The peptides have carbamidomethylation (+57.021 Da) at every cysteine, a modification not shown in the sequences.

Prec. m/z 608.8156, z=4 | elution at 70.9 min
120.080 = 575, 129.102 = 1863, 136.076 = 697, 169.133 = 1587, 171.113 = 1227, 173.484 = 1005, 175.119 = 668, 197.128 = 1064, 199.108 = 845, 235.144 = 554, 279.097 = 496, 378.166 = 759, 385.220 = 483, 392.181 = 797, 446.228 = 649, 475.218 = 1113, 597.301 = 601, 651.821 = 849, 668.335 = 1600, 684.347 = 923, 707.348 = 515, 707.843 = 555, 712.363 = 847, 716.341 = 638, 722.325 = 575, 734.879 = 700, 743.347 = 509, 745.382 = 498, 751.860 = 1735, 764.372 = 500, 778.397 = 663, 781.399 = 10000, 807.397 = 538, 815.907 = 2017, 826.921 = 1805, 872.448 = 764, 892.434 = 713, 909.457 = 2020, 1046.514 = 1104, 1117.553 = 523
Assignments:
y1 +R 175.119
y5 684.347
y6 +P 781.399
y7 +Q 909.457
y8 +H 1046.514
y9 +A 1117.553
y11++ +GQ 651.821
y12++ +E 716.341
y13++ +A 751.860
y14++ +K 815.907
y15++ +L 872.448
y18+++ +YDL 712.363
y19+++ +V 745.382
b2 +TP 199.108
y6-NH3 764.372
y7-NH3 892.434
y7-H2O++ 446.228
y13-NH3++ 743.347
y14-NH3++ 807.397
a2 171.113
int PV-CO 169.133
int PV 197.128
int YD 279.097
int VYD 378.166
int YDL 392.181
int PVYD 475.218
F immonium 120.080
Y immonium 136.076
Ranking:
  TPVYDLLKAEGQAHQPNFTFR (99%)
Calculated monoisotopic mass: 2431.2284 Da
Precursor mass error: +2.0 ppm
Matched intensity: 76%
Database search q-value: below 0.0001
From protein: RISC-loading complex subunit TARBP2 (TARBP2, Q15633)
Residues: 45-65
Organism: Homo sapiens

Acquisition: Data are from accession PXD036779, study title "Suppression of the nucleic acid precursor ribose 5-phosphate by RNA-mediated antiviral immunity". The biological material was derived from Homo sapiens. GFP-Trap capture from RIPA lysates; TCEP/CAA reduction-alkylation, trypsin digestion; nanoLC on Acclaim PepMap C18 (50 cm), 98 min gradient; Orbitrap Fusion Tribrid, DDA; Byonic search for phosphosites. Sample details: strain: HEK293 (PKR suppressed); material: cells; time: 48 h after transfection; extract: GFP-Trap pull-down, tryptic digest. The digestion used trypsin. MS used: Orbitrap Fusion.